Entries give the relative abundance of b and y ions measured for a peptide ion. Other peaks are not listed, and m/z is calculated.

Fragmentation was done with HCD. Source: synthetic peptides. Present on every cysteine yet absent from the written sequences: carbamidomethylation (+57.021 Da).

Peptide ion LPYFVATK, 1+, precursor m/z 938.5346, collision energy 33
1) 147.113  27 (y1)
2) 211.144  42 (b2)
3) 248.160  29 (y2)
4) 319.198  67 (y3)
5) 374.207  67 (b3)
6) 418.266  73 (y4)
7) 521.276  100 (b4)
8) 565.334  59 (y5)
9) 620.344  63 (b5)
10) 691.381  40 (b6)
11) 728.398  19 (y6)
12) 792.429  18 (b7)
13) 825.451  53 (y7)

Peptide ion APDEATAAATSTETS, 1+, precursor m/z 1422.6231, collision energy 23
1) 413.167  14 (b4)
2) 585.251  18 (b6)
3) 625.268  4 (y6)
4) 656.289  55 (b7)
5) 696.305  8 (y7)
6) 727.326  93 (b8)
7) 767.342  16 (y8)
8) 798.363  94 (b9)
9) 838.379  21 (y9)
10) 899.411  73 (b10)
11) 939.427  20 (y10)
12) 986.443  35 (b11)
13) 1010.464  10 (y11)
14) 1087.490  27 (b12)
15) 1139.506  3 (y12)
16) 1216.533  100 (b13)
17) 1317.580  73 (b14)

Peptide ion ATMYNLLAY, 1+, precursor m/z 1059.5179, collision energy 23
1) 253.118  2 (y2)
2) 304.133  3 (b3)
3) 366.202  2 (y3)
4) 467.196  6 (b4)
5) 479.286  4 (y4)
6) 581.239  21 (b5)
7) 593.329  8 (y5)
8) 694.323  100 (b6)
9) 756.393  6 (y6)
10) 807.407  88 (b7)
11) 878.444  75 (b8)
12) 887.433  2 (y7)

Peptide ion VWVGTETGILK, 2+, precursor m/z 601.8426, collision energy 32
1) 147.113  4 (y1)
2) 260.197  8 (y2)
3) 286.155  81 (b2)
4) 373.281  3 (y3)
5) 385.223  2 (b3)
6) 430.302  8 (y4)
7) 442.245  1 (b4)
8) 531.350  12 (y5)
9) 660.393  5 (y6)
10) 761.440  8 (y7)
11) 818.462  78 (y8)
12) 917.530  100 (y9)
13) 1103.609  6 (y10)